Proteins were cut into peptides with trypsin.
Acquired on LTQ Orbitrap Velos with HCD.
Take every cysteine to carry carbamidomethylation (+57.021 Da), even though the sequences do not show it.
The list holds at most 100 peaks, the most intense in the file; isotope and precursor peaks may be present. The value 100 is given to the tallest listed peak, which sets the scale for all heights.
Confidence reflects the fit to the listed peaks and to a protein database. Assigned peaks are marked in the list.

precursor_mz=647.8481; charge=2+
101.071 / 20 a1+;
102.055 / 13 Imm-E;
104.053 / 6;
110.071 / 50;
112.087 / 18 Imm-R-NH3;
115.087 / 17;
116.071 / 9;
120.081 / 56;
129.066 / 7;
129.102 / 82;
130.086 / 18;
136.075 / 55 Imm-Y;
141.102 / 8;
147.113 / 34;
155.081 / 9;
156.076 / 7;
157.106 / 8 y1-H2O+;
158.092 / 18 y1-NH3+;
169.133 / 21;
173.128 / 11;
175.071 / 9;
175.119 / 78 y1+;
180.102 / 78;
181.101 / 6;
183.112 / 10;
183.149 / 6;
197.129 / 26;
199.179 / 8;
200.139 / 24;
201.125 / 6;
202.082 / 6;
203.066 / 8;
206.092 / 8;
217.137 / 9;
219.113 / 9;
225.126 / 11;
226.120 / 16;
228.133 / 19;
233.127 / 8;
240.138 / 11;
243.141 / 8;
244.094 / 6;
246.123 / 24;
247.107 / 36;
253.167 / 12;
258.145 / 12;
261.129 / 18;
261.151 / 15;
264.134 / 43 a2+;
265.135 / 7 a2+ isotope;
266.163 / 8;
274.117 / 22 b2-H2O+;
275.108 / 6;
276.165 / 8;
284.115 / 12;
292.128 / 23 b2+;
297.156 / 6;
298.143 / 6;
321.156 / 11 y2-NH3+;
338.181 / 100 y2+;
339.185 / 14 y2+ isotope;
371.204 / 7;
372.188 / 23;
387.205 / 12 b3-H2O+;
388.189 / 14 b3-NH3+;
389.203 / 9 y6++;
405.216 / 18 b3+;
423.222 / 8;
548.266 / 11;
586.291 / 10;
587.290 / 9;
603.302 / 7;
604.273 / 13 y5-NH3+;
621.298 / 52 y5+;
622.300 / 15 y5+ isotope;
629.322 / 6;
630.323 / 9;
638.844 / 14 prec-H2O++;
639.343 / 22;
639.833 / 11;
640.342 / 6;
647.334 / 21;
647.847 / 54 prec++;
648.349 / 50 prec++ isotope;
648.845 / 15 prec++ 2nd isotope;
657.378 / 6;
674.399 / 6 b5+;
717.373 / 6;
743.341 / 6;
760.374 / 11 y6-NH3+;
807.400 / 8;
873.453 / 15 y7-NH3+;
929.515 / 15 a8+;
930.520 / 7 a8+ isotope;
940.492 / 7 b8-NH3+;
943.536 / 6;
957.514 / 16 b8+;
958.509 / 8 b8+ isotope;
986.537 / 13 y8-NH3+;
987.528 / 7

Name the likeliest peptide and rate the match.
1. QYLLRPGEYR: 0.99

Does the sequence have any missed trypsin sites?
None present.

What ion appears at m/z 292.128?
m/z: 292.128 | Ion: b2+ | Description: the first 2 residues (QY), charge 1+